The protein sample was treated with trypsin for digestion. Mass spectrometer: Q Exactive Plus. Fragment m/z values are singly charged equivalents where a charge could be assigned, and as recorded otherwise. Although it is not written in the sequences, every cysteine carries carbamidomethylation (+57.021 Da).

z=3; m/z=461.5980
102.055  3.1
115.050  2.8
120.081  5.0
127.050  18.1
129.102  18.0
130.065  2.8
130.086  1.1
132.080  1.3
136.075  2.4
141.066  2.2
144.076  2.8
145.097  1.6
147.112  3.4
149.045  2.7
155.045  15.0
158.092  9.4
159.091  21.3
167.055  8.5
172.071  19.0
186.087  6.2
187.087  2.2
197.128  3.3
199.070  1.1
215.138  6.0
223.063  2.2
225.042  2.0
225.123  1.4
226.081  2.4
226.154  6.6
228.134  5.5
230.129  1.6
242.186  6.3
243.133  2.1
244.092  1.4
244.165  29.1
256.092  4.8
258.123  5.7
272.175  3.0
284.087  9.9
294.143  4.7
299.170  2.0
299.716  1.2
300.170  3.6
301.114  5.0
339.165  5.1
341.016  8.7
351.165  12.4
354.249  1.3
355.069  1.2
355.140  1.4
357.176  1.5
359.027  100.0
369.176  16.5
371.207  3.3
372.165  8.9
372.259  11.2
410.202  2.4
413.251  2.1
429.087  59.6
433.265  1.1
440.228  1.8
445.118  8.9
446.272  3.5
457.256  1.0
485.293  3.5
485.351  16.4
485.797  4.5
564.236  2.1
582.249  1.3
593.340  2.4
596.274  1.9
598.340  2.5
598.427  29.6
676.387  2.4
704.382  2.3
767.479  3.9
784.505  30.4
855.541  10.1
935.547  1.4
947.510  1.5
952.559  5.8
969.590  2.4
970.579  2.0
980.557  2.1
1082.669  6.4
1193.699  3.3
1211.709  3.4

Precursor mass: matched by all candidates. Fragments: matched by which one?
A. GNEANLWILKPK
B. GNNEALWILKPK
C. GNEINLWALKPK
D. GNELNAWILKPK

Candidate D: GNELNAWILKPK.

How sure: very strong
Assigned peaks:
mz,ion
102.055,imm. E
129.102,y1-H2O
130.086,y1-NH3
144.076,a2
147.112,y1
155.045,b2-NH3
159.091,imm. W
172.071,b2
226.154,y2-H2O
244.165,y2
284.087,b3-NH3
299.170,internal LNA
299.716,y5++
301.114,b3
339.165,internal NEL-H2O
354.249,y3-H2O
357.176,internal NEL
371.207,internal AWI
372.165,internal NAW
372.259,y3
413.251,internal WIL
485.293,y8++
582.249,b6-NH3
598.427,y5
767.479,y6-NH3
784.505,y6
855.541,y7
952.559,y8-NH3
969.590,y8
1082.669,y9
1193.699,y10-H2O
1211.709,y10